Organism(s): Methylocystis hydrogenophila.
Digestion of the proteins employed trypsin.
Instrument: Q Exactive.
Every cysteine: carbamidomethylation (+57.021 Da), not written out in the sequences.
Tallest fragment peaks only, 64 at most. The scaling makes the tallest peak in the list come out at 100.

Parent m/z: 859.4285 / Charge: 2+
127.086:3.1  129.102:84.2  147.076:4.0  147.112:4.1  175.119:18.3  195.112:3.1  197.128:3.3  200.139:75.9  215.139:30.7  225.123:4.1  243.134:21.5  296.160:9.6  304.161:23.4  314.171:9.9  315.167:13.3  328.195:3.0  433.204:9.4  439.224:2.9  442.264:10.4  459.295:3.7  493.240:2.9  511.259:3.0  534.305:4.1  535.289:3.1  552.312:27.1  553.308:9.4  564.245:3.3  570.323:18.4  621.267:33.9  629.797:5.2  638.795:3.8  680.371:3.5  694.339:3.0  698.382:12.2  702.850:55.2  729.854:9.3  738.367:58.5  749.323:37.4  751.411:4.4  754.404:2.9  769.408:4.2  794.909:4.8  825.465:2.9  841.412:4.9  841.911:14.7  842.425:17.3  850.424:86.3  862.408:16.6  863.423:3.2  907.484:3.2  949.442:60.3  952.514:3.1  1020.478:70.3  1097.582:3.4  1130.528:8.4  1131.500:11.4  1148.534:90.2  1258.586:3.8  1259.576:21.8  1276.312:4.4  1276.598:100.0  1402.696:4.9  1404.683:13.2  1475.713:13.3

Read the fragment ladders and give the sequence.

A neutral mass of 1716.842 Da follows from the precursor at m/z 859.4285 with charge 2+.

The y series is read from the C-terminus and starts from water plus a proton (19.018):
y1 175.119: +156.101 = R
y2 304.161: +129.042 = E
y3 433.204: +129.043 = E
y4 564.245: +131.041 = M
y5 621.267: +57.022 = G
y6 749.323: +128.056 = Q
y7 862.408: +113.085 = L/I
y8 949.442: +87.034 = S
y9 1020.478: +71.036 = A
y10 1148.534: +128.056 = Q
y11 1276.598: +128.064 = Q
y12 1404.683: +128.085 = K
y13 1475.713: +71.030 = A
How far from the last y ion to MH+? 242.14 = maybe E + L/I, or K + N; order not shown

b series read N-terminus first; origin at a proton (1.007):
b2 243.134: +242.127 = maybe E + L/I, or K + N; order not shown
b3 314.171: +71.037 = A
b4 442.264: +128.093 = K
b5 570.323: +128.059 = Q
b6 698.382: +128.059 = Q

These steps get as far as <gap 242.127>AKQQASLQGMEER, leaving the gaps open. Leu and Ile weigh the same, so both are written L.

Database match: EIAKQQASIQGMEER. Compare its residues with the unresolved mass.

EI weighs 242.127, for the gap of 242.127.
Whole peptide: calculated 1716.846 Da, measured 1716.842.

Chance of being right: 99%
What each peak is: 175.119 [y1+] | 200.139 [int(AK)] | 215.139 [a2+] | 225.123 [b2-H2O+] | 243.134 [b2+] | 296.160 [b3-H2O+] | 304.161 [y2+] | 314.171 [b3+] | 328.195 [int(AKQ)] | 433.204 [y3+] | 442.264 [b4+] | 552.312 [b5-H2O+] | 564.245 [y4+] | 570.323 [b5+] | 621.267 [y5+] | 629.797 [y11-H2O++] | 638.795 [y11++] | 680.371 [b6-H2O+] | 694.339 [y12-NH3++] | 698.382 [b6+] | 702.850 [y12++] | 729.854 [y13-NH3++] | 738.367 [y13++] | 749.323 [y6+] | 751.411 [b7-H2O+] | 794.909 [y14++] | 850.424 [precursor-H2O++] | 862.408 [y7+] | 949.442 [y8+] | 952.514 [b9-NH3+] | 1020.478 [y9+] | 1130.528 [y10-H2O+] | 1131.500 [y10-NH3+] | 1148.534 [y10+] | 1258.586 [y11-H2O+] | 1259.576 [y11-NH3+] | 1276.598 [y11+] | 1404.683 [y12+] | 1475.713 [y13+]